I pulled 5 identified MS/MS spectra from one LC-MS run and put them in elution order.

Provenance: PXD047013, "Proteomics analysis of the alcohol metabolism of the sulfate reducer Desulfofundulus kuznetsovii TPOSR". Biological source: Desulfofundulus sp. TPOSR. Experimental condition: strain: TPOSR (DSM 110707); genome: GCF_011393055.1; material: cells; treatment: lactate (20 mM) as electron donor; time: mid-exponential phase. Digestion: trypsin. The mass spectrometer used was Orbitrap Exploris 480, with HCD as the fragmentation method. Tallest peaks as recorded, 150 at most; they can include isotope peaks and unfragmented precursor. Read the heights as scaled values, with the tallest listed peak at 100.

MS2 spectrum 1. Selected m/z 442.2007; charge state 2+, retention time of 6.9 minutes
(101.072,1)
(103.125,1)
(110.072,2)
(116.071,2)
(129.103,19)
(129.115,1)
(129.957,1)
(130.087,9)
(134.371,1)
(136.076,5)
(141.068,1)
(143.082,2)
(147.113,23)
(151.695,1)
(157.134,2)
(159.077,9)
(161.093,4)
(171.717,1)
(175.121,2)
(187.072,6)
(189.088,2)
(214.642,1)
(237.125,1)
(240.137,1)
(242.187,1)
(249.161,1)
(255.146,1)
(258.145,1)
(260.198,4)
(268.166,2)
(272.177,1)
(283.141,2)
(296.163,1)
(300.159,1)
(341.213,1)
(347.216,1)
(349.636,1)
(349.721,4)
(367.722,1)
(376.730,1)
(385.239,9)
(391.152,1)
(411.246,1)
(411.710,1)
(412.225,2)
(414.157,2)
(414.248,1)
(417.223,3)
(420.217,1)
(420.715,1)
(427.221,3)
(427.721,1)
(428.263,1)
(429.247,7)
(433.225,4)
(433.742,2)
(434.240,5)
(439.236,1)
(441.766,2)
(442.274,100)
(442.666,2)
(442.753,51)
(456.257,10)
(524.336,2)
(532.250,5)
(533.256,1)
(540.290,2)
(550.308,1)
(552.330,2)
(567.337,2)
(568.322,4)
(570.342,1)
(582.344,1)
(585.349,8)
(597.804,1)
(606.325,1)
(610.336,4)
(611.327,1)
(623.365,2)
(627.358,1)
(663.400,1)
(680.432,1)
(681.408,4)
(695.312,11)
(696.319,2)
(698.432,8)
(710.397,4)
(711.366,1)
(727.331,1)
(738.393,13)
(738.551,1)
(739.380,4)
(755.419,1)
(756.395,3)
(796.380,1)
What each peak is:
101.07 imm. Q
129.12 imm. R
136.08 imm. Y
161.09 a2
175.12 y1
189.09 b2
417.22 y3
532.25 y4
533.26 y4+i
695.31 y5
696.32 y5+i
Possible sequences:
1) STYDQNR	85%
From protein: Replicative DNA helicase loader DnaI (SAMN02745219_00958, A0A1M6DKZ2) | Order not shown by the fragments: S1-T2, Q5-N6

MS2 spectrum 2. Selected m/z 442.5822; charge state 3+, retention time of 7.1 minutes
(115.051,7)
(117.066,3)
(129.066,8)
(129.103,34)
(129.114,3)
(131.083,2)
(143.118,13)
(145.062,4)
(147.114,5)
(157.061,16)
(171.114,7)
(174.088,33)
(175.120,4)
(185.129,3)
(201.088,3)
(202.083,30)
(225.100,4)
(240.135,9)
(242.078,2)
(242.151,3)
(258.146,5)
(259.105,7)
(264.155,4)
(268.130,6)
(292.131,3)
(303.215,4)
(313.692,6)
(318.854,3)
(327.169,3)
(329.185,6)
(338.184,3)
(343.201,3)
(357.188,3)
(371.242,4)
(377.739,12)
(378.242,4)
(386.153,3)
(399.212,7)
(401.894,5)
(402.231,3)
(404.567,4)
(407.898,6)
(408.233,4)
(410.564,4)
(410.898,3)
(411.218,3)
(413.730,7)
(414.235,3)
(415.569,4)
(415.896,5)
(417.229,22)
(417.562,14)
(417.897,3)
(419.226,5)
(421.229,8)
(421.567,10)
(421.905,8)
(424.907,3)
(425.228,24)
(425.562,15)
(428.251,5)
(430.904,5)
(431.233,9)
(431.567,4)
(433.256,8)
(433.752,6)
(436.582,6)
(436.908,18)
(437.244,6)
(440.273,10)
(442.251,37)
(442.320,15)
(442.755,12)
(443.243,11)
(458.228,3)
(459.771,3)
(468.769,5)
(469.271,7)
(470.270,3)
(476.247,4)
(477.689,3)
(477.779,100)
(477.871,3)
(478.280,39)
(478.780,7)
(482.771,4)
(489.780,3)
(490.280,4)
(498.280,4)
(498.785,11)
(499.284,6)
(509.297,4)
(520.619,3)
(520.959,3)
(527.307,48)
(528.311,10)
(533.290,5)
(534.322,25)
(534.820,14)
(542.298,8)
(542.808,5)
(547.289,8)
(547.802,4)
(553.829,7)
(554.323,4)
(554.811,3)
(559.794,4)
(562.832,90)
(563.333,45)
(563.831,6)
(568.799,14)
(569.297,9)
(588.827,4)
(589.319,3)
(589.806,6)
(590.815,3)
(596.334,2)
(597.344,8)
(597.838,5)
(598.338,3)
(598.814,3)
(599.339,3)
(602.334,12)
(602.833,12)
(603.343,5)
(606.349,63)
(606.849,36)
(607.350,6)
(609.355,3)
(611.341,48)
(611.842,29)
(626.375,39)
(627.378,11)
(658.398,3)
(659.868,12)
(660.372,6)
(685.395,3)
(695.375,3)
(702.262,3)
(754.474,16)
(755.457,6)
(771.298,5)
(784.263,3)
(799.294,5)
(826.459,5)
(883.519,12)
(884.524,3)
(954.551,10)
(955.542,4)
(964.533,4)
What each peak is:
117.07 int SG-CO
129.10 y1-H2O
129.11 imm. R
143.12 int GI-CO
145.06 int SG
147.11 y1
171.11 int GI
174.09 a2
185.13 int IA
201.09 int AE
202.08 b2
225.10 int SH
240.14 int EK-H2O
242.08 b3-NH3
242.15 int GIA
258.15 int EK
259.11 b3
264.16 y4²⁺
303.22 y2
313.69 y5²⁺
329.19 int AEK
377.74 y6²⁺
378.24 y6²⁺+i
404.57 y11³⁺
428.25 int AEKV
433.26 y7-H2O²⁺
433.75 y7-NH3²⁺
436.58 precursor-H2O³⁺
436.91 precursor-NH3³⁺
437.24 precursor-NH3³⁺+i
440.27 y3
468.77 y8-H2O²⁺
469.27 y8-NH3²⁺
477.78 y8²⁺
478.28 y8²⁺+i
478.78 y8²⁺+2i
509.30 y4-H2O
527.31 y4
528.31 y4+i
534.32 y9²⁺
534.82 y9²⁺+i
553.83 y10-H2O²⁺
554.32 y10-NH3²⁺
562.83 y10²⁺
563.33 y10²⁺+i
563.83 y10²⁺+2i
597.34 y11-H2O²⁺
597.84 y11-NH3²⁺
598.34 y11-NH3²⁺+i
606.35 y11²⁺
606.85 y11²⁺+i
607.35 y11²⁺+2i
626.38 y5
627.38 y5+i
754.47 y6
883.52 y7
884.52 y7+i
954.55 y8
Possible sequences:
1) NSGIAEKVSHRK	99%
From protein: CO-methylating acetyl-CoA synthase corrinoid iron-sulfur protein large subunit (SAMN02745219_00979, A0A1M6DNA6) | Order not shown by the fragments: none

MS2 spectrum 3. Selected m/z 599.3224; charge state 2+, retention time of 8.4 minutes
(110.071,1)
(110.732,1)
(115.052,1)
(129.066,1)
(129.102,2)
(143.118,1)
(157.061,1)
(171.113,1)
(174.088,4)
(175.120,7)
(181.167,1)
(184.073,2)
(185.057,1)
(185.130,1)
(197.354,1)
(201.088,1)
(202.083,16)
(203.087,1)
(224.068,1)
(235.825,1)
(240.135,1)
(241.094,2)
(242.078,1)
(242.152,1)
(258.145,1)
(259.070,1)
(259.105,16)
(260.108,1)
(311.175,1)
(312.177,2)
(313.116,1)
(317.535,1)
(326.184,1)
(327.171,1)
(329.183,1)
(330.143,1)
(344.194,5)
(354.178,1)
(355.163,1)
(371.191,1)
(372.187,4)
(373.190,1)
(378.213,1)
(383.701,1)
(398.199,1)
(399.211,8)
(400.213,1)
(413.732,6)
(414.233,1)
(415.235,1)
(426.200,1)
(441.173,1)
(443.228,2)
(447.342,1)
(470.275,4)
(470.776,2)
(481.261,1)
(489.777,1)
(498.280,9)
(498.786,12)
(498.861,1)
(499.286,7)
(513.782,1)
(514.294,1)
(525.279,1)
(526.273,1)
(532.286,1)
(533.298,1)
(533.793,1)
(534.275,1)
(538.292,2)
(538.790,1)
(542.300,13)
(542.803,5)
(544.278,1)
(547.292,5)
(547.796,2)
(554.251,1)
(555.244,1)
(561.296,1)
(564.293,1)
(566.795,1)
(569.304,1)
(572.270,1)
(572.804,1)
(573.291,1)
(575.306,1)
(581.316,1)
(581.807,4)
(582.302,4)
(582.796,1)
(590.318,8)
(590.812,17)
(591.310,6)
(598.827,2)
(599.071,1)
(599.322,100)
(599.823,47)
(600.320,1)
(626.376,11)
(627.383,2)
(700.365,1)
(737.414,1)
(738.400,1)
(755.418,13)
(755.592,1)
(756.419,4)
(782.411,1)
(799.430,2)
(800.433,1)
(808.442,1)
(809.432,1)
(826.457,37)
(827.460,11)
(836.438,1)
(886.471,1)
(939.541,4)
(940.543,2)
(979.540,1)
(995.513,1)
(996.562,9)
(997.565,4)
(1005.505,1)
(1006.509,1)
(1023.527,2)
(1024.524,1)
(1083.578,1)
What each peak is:
110.07 imm. H
143.12 int GI-CO
171.11 int GI
174.09 a2
175.12 y1
184.07 b2-H2O
185.06 b2-NH3
185.13 int IA
201.09 int AE
202.08 b2
203.09 b2+i
240.14 int EK-H2O
241.09 b3-H2O
242.08 b3-NH3
242.15 int GIA
258.15 int EK
259.11 b3
260.11 b3+i
311.18 int AEK-H2O
312.18 y2
329.18 int AEK
344.19 a4
354.18 b4-H2O
355.16 b4-NH3
371.19 int GIAE
372.19 b4
373.19 b4+i
378.21 y6²⁺
399.21 y3
400.21 y3+i
413.73 y7²⁺
414.23 y7²⁺+i
415.24 a5
426.20 b5-NH3
443.23 b5
470.28 y8²⁺
470.78 y8²⁺+i
489.78 y9-H2O²⁺
498.28 y4
498.79 y9²⁺
499.29 y9²⁺+i
533.30 y10-H2O²⁺
533.79 y10-NH3²⁺
542.30 y10²⁺
542.80 y10²⁺+i
544.28 a6
555.24 b6-NH3
572.27 b6
590.32 precursor-H2O²⁺
590.81 precursor-NH3²⁺
591.31 precursor-NH3²⁺+i
599.32 precursor²⁺
599.82 precursor²⁺+i
600.32 precursor²⁺+2i
626.38 y5
627.38 y5+i
700.37 b7
737.41 y6-H2O
738.40 y6-NH3
755.42 y6
756.42 y6+i
782.41 b8-NH3
799.43 b8
800.43 b8+i
808.44 y7-H2O
809.43 y7-NH3
826.46 y7
827.46 y7+i
886.47 b9
939.54 y8
940.54 y8+i
979.54 y9-NH3
996.56 y9
997.57 y9+i
1023.53 b10
1024.52 b10+i
Possible sequences:
1) NSGIAEKVSHR	99%
From protein: CO-methylating acetyl-CoA synthase corrinoid iron-sulfur protein large subunit (SAMN02745219_00979, A0A1M6DNA6) | Order not shown by the fragments: none

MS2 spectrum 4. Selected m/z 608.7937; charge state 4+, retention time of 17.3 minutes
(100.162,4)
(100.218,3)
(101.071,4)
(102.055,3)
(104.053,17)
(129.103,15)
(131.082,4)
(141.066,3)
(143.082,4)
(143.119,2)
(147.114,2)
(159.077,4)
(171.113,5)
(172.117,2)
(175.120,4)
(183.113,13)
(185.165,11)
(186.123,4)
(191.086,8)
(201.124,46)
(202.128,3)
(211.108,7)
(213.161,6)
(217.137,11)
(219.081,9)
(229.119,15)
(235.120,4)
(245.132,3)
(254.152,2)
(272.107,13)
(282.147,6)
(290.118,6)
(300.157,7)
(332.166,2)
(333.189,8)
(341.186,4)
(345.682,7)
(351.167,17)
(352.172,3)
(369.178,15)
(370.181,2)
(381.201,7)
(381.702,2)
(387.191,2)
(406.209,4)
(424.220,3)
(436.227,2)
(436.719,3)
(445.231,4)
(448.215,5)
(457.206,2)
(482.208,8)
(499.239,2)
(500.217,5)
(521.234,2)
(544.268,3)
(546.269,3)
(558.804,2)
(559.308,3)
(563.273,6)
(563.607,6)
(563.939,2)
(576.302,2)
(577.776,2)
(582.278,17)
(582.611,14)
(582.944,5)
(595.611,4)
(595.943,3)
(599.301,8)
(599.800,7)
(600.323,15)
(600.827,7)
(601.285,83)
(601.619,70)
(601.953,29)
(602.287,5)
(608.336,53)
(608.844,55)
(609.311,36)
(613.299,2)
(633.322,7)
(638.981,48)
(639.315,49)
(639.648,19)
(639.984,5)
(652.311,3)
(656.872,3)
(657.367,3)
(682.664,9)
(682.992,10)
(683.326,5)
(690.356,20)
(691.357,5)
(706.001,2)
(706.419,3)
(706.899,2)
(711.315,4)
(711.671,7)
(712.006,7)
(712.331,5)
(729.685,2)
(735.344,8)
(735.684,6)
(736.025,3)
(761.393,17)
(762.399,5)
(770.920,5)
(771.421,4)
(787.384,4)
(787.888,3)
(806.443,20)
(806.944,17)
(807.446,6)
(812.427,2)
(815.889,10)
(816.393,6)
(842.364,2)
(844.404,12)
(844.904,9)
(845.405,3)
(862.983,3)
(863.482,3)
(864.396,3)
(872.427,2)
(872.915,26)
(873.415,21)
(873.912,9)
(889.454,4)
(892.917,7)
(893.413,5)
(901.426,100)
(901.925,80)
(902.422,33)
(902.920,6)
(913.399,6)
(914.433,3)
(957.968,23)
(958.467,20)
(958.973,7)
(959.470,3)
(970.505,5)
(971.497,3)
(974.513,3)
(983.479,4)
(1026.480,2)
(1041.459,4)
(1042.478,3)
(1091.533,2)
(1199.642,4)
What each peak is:
101.07 imm. Q
102.06 a1
104.05 imm. M
131.08 int AS-CO
141.07 int AS-H2O
143.12 int VA-CO
159.08 int AS
171.11 int VA
175.12 y1
186.12 int GK
191.09 int SM-CO
201.12 a2
202.13 a2+i
211.11 b2-H2O
217.14 int ML-CO
219.08 int SM
229.12 b2
245.13 int ML
272.11 int ASM-H2O
282.15 b3-H2O
290.12 int ASM
300.16 b3
332.17 int SML
333.19 y3
345.68 y7²⁺
369.18 b4-H2O
370.18 b4-H2O+i
381.20 y8²⁺
381.70 y8²⁺+i
387.19 b4
436.23 y9-H2O²⁺
436.72 y9-NH3²⁺
445.23 y9²⁺
448.22 y4
500.22 b5-H2O
544.27 y17³⁺
546.27 y11²⁺
563.27 y18³⁺
563.61 y18³⁺+i
563.94 y18³⁺+2i
582.28 y19³⁺
582.61 y19³⁺+i
582.94 y19³⁺+2i
601.29 y20³⁺
601.62 y20³⁺+i
601.95 y20³⁺+2i
602.29 y20³⁺+3i
613.30 b6-H2O
638.98 y21³⁺
639.32 y21³⁺+i
639.65 y21³⁺+2i
639.98 y21³⁺+3i
652.31 y13²⁺
682.66 y22³⁺
682.99 y22³⁺+i
683.33 y22³⁺+2i
690.36 y7
691.36 y7+i
711.67 y23³⁺
712.01 y23³⁺+i
735.34 y24³⁺
735.68 y24³⁺+i
761.39 y8
762.40 y8+i
787.38 y16²⁺
787.89 y16²⁺+i
815.89 y17²⁺
816.39 y17²⁺+i
844.40 y18²⁺
844.90 y18²⁺+i
845.41 y18²⁺+2i
864.40 y19-NH3²⁺
872.43 y9-NH3
872.92 y19²⁺
873.42 y19²⁺+i
873.91 y19²⁺+2i
889.45 y9
892.92 y20-NH3²⁺
893.41 y20-NH3²⁺+i
901.43 y20²⁺
901.93 y20²⁺+i
902.42 y20²⁺+2i
902.92 y20²⁺+3i
957.97 y21²⁺
958.47 y21²⁺+i
958.97 y21²⁺+2i
959.47 y21²⁺+3i
1091.53 y11
Possible sequences:
1) EVASMLGGGGGGRPDMAQAGGKDASR	99%
From protein: Alanine--tRNA ligase (alaS, A0A1M6ID53) | Order not shown by the fragments: E1-V2, G11-R13, P14-D15, M16-A17, G20-K22, A24-S25

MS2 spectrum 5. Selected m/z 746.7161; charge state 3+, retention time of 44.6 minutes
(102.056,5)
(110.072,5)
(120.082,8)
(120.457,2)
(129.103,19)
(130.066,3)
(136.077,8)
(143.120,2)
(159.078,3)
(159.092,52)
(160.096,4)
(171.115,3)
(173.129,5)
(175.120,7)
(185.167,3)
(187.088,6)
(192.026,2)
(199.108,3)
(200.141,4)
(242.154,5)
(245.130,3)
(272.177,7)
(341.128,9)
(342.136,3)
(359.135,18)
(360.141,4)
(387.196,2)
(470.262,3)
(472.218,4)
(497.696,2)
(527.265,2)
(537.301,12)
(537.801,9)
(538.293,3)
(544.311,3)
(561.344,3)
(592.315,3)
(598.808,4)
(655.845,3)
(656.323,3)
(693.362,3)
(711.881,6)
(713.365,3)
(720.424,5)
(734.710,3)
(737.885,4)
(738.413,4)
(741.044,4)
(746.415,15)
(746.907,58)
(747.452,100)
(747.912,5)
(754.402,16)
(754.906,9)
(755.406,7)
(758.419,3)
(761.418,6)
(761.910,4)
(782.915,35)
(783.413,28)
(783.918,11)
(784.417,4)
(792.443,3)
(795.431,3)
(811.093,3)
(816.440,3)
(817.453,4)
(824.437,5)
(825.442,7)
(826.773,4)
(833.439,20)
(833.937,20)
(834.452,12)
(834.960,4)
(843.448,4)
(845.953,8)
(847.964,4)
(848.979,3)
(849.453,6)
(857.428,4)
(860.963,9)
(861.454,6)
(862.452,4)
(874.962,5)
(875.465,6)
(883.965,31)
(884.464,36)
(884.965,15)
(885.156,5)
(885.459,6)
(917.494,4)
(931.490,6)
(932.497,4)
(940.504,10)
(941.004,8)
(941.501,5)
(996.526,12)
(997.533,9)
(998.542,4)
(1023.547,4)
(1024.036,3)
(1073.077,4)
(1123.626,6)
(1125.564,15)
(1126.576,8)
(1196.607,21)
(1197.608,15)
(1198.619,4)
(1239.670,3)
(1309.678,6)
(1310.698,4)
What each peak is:
102.06 imm. E
120.08 imm. F
159.08 int TG
159.09 imm. W
160.10 imm. W+i
171.12 int PT-CO
175.12 y1
199.11 int PT
341.13 b3-H2O
359.14 b3
360.14 b3+i
472.22 b4
592.32 y5
598.81 y10²⁺
720.42 y6
741.04 precursor-NH3³⁺
754.40 y13²⁺
754.91 y13²⁺+i
755.41 y13²⁺+2i
782.92 y14²⁺
783.41 y14²⁺+i
783.92 y14²⁺+2i
784.42 y14²⁺+3i
824.44 y15-H2O²⁺
833.44 y15²⁺
833.94 y15²⁺+i
849.45 y7
874.96 y16-H2O²⁺
875.47 y16-H2O²⁺+i
883.97 y16²⁺
884.46 y16²⁺+i
884.97 y16²⁺+2i
931.49 y17-H2O²⁺
940.50 y17²⁺
941.00 y17²⁺+i
941.50 y17²⁺+2i
996.53 y8
997.53 y8+i
998.54 y8+2i
1125.56 y9
1126.58 y9+i
1196.61 y10
1197.61 y10+i
1198.62 y10+2i
1309.68 y11
Possible sequences:
1) GDWLTTGPTLAEFEKQFAAR	99%
From protein: UDP-4-amino-4,6-dideoxy-N-acetyl-beta-L-altrosamine transaminase (SAMN02745219_01592, A0A1M6FXZ9) | Order not shown by the fragments: G1-W3, P8-T9, Q16-A19